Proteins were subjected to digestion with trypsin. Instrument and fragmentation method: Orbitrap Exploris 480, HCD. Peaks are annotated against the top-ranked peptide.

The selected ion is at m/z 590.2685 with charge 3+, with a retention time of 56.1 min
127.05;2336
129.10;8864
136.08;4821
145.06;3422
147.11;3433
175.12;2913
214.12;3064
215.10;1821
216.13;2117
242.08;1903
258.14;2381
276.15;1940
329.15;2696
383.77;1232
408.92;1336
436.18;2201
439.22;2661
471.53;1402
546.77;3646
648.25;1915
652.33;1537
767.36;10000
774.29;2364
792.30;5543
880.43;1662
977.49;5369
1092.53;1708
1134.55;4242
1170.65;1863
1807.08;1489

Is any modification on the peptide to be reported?
No, none.

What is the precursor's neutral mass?
In daltons, 1767.784, from (m/z − 1.00728) × 3.

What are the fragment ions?
b2-H2O = 127.05; y1-H2O = 129.10; imm(Y) = 136.08; b2 = 145.06; y1 = 147.11; int(VN) = 214.12; int(DV) = 215.10; int(SK) = 216.13; b3-H2O = 242.08; y2-H2O = 258.14; y2 = 276.15; int(DVN) = 329.15; b9-H2O²⁺ = 436.18; y3 = 439.22; y9²⁺ = 546.77; y5 = 652.33; y6 = 767.36; b8-H2O = 774.29; b8 = 792.30; y8 = 977.49; y9 = 1092.53

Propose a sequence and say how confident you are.
GSDDSSKDPIDVNYEK
Match confidence: secure, 99%
Alternative assignments: n/a